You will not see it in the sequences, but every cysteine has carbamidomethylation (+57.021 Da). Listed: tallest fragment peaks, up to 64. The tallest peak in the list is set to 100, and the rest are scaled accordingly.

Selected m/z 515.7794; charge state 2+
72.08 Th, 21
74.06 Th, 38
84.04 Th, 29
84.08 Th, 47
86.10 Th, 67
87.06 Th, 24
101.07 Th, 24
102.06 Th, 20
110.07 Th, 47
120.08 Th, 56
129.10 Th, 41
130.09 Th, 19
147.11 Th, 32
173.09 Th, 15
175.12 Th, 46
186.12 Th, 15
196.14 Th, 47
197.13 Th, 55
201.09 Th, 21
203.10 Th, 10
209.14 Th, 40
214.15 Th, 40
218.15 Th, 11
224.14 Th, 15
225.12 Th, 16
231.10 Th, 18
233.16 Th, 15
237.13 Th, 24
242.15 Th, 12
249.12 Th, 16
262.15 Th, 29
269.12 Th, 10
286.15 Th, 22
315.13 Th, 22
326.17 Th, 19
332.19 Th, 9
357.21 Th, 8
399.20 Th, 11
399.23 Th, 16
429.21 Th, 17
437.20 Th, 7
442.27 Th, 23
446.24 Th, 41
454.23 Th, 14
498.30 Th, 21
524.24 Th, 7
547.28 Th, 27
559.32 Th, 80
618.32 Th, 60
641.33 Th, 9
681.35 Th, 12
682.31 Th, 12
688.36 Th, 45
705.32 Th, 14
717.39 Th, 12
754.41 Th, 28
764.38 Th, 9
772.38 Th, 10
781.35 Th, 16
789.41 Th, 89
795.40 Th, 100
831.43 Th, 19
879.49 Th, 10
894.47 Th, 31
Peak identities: 147.11 y1 +K; 218.15 y2 +A; 332.19 y3 +N; 446.24 y4 +N; 559.32 y5 +L; 688.36 y6 +E; 789.41 y7 +T; 242.15 b2 +QL; 129.10 y1-H2O; 130.09 y1-NH3; 429.21 y4-NH3; 772.38 y7-NH3; 224.14 b2-H2O; 225.12 b2-NH3; 326.17 b3-NH3; 454.23 b4-H2O; 681.35 b6-H2O; 795.40 b7-H2O; 101.07 a1; 214.15 a2; 74.06 imm T; 84.04 imm E-H2O; 84.08 imm K-NH3; 86.10 imm L/I; 87.06 imm N; 102.06 imm E
Proposed peptides: {"QLTELNNAK": "99%"}
PTMs: none; Molecular formula: C43H75N13O16; Cleavages seen: 7 of 8; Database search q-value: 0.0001; Precursor neutral mass: 1029.544 Da; Order not shown by the fragments: Q1-L2

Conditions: The sample was sourced from Schistosoma mansoni. Sample conditions: material: esophageal fragment of adult worm; time: adult, 45 days after mouse infection. Peptides were generated by digestion with trypsin. Note that the instrument was Q Exactive HF.